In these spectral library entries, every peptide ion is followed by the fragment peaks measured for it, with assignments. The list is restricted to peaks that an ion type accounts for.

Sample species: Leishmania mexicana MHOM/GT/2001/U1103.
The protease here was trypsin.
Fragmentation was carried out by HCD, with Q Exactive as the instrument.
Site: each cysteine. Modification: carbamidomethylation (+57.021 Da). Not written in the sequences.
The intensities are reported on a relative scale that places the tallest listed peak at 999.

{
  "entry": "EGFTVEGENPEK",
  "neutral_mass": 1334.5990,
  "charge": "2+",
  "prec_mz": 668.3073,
  "mz": [183.1133, 187.0714, 199.1078, 201.1236, 212.1028, 221.1286, 227.1019, 231.1140, 244.0927, 249.1232, 258.1445, 276.1560, 286.1394, 301.1145, 306.1450, 316.1281, 334.1390, 341.1454, 355.1960, 373.2079, 417.1779, 430.1560, 435.1869, 487.2535, 673.3155, 784.3427, 802.3563, 901.4246, 1002.4716],
  "intensity": [32, 296, 142, 132, 23, 127, 277, 201, 38, 107, 121, 107, 36, 54, 52, 49, 41, 42, 90, 999, 368, 52, 48, 243, 509, 171, 680, 401, 233],
  "label": ["internal TV-18", "b2", "internal PE-28", "internal TV", "internal NP", "internal FT-28", "internal PE", "internal FT-18", "internal EN", "internal FT", "y2-18", "y2", "internal VEG", "internal GEN", "a3", "b3-18", "b3", "internal ENP", "y3-18", "y3", "b4-18", "internal EGEN", "b4", "y4", "y6", "y7-18", "y7", "y8", "y9"]
}
Probability correct: 99%

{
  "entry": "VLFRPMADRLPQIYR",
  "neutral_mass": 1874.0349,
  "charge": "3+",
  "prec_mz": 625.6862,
  "mz": [185.1650, 213.1595, 226.1183, 321.1553, 339.2022, 451.2654, 456.2558, 473.2851, 516.3284, 543.7979, 579.3250, 659.3506, 676.3775, 680.3635, 712.8949, 749.9014, 789.4619, 823.4345, 879.9781, 880.4785, 930.4865, 1043.5680, 1044.5696, 1069.5616, 1342.7035],
  "intensity": [601, 271, 235, 164, 154, 144, 137, 403, 190, 206, 178, 117, 999, 535, 262, 144, 340, 444, 214, 260, 476, 95, 96, 158, 139],
  "label": ["a2", "b2", "internal PQ", "y2-17", "internal LPQ", "y3", "internal ADRL", "y7^2", "b4", "b9^2", "y4", "y5-17", "y5", "y11^2", "b12^2", "y12-17^2", "y6", "y13-17^2", "y14-17^2", "y14-17^2 13C", "b8", "y8-17", "y8-17 13C", "b9-17", "y11-17"]
}
Probability correct: 99%

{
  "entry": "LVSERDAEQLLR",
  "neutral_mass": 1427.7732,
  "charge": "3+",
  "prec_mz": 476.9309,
  "mz": [185.1651, 189.0875, 213.1586, 217.0814, 258.1096, 271.1747, 288.2032, 373.1840, 401.2878, 488.2126, 512.3226, 529.3474, 600.2997, 608.8180, 729.4293, 844.4590, 983.5256],
  "intensity": [999, 117, 87, 117, 45, 102, 68, 53, 102, 223, 70, 276, 69, 298, 374, 415, 194],
  "label": ["a2", "internal SE-28", "b2", "internal SE", "internal EQ", "y2-17", "y2", "internal SER", "y3", "internal SERD", "y4-17", "y4", "y10-17^2", "y10^2", "y6", "y7", "y8-17"]
}
Probability correct: 99%